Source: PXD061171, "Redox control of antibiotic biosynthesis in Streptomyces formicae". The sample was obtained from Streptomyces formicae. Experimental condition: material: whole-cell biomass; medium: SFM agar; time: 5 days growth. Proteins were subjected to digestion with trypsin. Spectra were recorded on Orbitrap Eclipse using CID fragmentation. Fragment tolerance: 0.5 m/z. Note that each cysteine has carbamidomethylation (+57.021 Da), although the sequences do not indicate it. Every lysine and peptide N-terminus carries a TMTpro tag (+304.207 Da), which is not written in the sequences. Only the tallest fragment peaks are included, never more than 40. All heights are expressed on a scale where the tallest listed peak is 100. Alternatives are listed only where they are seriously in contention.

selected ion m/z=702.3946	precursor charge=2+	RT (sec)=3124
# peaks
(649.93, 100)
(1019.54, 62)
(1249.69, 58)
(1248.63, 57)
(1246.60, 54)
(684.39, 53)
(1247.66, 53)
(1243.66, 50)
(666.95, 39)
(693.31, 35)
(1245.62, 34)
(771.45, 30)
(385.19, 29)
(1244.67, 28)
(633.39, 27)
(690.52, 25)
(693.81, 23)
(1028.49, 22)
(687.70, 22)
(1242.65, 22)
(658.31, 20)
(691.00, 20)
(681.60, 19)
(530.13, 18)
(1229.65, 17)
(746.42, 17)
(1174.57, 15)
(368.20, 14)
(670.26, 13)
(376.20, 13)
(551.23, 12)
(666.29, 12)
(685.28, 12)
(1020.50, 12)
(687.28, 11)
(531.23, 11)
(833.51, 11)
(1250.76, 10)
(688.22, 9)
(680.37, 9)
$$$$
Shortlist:
1. AQELSGEPLR, probability 99%
Mods: only the fixed ones; Calculated mass: 1402.7741 Da; Precursor mass error: +0.4 ppm; Cleavages seen: 6 of 9; Organism: Streptomyces formicae; Measured neutral mass: 1402.775 Da; Order not shown by the fragments: Q2-E3, G6-E7, P8-L9
Fragment assignments:
385.19 y3
658.31 y6
771.45 y7
1028.49 y9
376.20 b1
633.39 b3
746.42 b4
833.51 b5
1019.54 b7
1229.65 b9
368.20 y3-NH3
693.31 p-H2O^2
1020.50 b7 iso1